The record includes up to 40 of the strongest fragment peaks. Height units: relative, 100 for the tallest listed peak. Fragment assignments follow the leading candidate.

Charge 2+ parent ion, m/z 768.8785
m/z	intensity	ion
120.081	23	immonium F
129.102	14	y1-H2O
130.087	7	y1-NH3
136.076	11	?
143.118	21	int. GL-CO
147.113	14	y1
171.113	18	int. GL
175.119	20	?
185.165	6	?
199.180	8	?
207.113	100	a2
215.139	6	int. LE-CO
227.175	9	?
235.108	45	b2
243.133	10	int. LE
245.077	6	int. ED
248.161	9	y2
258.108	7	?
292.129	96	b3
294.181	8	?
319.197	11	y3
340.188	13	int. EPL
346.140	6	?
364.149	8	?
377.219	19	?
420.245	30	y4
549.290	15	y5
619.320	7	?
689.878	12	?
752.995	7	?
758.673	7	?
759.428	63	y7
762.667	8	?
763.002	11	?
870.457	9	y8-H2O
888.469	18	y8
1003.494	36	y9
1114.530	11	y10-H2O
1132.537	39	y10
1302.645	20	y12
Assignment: SFGLEDEPLETATK - near certain, 99%
Modified residues: none | Chemical formula: C67H105N15O26 | Error: +4.5 ppm | Intensity explained: 80% | Cleavages seen: 11 of 13 | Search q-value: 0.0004 | Source protein: Erlin-2 (ERLIN2, O94905) | Organism: Homo sapiens | Specificity: one end was not made by the enzyme | Residues the ladder does not order: S1-F2, P8-L9

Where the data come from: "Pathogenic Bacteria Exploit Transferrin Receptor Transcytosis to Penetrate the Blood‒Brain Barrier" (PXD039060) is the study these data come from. Organism of origin: Homo sapiens. The sample: strain: HBMEC (human brain microvascular endothelial cells). Digestion enzyme: trypsin. Tandem mass spectra were obtained on Q Exactive HF by means of HCD fragmentation.